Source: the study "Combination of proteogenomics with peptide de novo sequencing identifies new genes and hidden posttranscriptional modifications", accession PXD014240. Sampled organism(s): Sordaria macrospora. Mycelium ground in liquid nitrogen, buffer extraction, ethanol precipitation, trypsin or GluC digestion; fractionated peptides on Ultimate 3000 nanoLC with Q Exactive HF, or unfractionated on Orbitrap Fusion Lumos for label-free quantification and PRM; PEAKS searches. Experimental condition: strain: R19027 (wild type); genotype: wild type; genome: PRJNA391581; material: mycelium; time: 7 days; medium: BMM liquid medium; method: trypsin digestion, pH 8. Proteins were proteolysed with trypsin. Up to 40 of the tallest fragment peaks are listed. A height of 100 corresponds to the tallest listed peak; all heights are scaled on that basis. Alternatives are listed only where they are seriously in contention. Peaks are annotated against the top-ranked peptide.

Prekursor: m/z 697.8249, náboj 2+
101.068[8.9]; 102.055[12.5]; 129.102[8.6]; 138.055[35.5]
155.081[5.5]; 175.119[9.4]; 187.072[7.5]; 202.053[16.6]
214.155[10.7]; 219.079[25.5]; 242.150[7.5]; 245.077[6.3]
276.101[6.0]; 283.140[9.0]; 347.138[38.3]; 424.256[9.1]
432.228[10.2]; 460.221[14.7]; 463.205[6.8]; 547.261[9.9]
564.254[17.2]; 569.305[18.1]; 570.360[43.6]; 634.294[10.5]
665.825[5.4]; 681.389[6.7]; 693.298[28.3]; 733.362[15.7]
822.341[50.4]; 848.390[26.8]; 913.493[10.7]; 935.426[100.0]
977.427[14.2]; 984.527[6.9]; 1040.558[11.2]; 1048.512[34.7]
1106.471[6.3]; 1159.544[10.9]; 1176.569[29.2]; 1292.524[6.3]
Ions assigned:
- 175.119: y1 +R
- 463.205: y3 +C(cam)Q
- 564.254: y4 +T
- 693.298: y5 +E
- 822.341: y6 +E
- 935.426: y7 +L
- 1048.512: y8 +I
- 1176.569: y9 +Q
- 219.079: b2 +AM(ox)
- 347.138: b3 +Q
- 460.221: b4 +I
- 1159.544: y9-17
- 155.081: b2-64
- 283.140: b3-64
- 432.228: a4
- 665.825: precursor-64^2+
- 214.155: internal QI-28
- 242.150: internal QI
- 276.101: internal M(ox)Q
- 102.055: immonium E
Matches: {"AM(ox)QILEETC(cam)QR": 0.99}
PTMs: oxidation on M2 and carbamidomethylation on C9 | Molecular formula: C55H95N17O21S2 | Calculated mass: 1393.6330 Da | Mass error: +1.6 ppm | Bond coverage: 8 of 10 | Protein: TauD/TfdA-like domain-containing protein (SMACR_02737, A0A8S9A6P8) | Position in protein: 312-322
Likely also present: RQFDSVDEEADVEPPTKK (3+, m/z 697.34): b4 547.261, y5 570.360, b5 634.294, b6 733.362, b7 848.390, y8 913.493, b8 977.427, b9 1106.471